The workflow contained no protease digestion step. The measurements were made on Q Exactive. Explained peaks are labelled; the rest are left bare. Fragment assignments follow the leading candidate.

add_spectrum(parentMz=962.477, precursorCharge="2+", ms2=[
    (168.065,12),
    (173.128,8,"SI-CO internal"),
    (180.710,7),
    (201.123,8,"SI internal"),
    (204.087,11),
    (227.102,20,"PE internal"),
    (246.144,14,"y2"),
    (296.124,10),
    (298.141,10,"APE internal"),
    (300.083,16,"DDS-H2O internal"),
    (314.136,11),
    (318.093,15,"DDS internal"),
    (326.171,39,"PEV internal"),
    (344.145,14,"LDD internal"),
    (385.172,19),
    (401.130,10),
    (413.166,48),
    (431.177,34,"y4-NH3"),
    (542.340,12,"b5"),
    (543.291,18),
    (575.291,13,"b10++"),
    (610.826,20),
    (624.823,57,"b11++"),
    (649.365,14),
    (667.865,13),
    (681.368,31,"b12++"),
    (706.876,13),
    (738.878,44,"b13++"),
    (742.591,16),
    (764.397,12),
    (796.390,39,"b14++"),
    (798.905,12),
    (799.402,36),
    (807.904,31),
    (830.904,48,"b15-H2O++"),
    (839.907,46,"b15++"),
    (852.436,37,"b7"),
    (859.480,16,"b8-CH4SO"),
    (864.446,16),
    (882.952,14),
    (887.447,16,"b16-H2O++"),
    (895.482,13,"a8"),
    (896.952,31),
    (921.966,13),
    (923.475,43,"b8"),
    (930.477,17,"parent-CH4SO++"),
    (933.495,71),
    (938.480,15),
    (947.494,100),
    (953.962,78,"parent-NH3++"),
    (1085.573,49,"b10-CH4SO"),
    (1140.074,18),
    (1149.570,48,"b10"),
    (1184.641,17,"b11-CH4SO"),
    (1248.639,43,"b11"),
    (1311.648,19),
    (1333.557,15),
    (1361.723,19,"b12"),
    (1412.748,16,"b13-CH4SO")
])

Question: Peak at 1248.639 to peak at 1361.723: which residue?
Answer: Gap: 113.084 | Match: leucine or isoleucine (L/I) | Residue mass: 113.084

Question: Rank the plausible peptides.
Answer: VGTKRYM(+15.99)APEVLDDSIN 0.99

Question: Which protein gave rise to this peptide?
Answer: TGF-beta receptor type-1 (Tgfbr1, Q64729, Mus musculus), residues 373 to 389.

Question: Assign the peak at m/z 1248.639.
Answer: m/z 1248.639 corresponds to b11, i.e. the first 11 residues (VGTKRYMAPEV), charge 1+.